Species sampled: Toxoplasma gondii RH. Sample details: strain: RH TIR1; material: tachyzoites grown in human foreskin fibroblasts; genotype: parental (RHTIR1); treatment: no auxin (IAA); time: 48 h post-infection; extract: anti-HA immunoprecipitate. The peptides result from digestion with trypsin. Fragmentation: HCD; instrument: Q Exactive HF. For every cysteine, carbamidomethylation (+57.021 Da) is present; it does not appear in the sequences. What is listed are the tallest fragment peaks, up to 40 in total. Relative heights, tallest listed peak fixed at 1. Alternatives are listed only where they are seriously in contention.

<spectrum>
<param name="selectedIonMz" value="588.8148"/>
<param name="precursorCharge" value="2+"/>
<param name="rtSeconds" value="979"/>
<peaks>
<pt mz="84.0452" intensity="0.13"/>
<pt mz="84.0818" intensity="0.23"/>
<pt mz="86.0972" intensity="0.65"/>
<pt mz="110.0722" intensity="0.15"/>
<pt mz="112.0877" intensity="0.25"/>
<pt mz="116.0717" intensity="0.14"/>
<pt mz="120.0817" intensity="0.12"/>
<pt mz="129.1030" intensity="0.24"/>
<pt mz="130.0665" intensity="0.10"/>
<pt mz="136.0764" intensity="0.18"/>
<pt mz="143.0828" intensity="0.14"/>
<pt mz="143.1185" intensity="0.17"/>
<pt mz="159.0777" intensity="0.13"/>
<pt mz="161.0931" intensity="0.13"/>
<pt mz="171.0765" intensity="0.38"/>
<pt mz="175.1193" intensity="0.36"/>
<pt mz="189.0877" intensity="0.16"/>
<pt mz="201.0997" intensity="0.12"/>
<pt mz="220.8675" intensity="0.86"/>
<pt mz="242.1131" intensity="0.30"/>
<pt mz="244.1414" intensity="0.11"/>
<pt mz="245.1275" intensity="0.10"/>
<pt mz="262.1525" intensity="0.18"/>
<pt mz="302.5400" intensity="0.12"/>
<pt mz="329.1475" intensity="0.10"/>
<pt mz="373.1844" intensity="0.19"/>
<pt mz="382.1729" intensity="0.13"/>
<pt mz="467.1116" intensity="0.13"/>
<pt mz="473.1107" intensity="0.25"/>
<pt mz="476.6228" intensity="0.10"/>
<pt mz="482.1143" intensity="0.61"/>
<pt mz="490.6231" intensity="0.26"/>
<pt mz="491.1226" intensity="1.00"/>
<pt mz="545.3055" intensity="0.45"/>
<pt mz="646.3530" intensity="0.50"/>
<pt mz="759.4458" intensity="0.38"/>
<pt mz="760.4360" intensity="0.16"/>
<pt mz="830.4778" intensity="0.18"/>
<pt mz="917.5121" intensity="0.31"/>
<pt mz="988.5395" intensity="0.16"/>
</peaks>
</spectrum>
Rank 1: STASAITPSVSR 99%
Mods: none
Precursor mass error: +0.4 ppm
Organism: Homo sapiens
Measured neutral mass: 1175.615 Da
Order not shown by the fragments: S1-T2, P8-V10
Ions assigned: imm(L/I) 86.0972, imm(R-NH3) 112.0877, int. AS 159.0777, a2 161.0931, b2-H2O 171.0765, y1 175.1193, b2 189.0877, b3-H2O 242.1131, y2-H2O 244.1414, y2-NH3 245.1275, y2 262.1525, b4-H2O 329.1475, y5 545.3055, y6 646.3530, y7 759.4458, y8 830.4778, y9 917.5121, y10 988.5395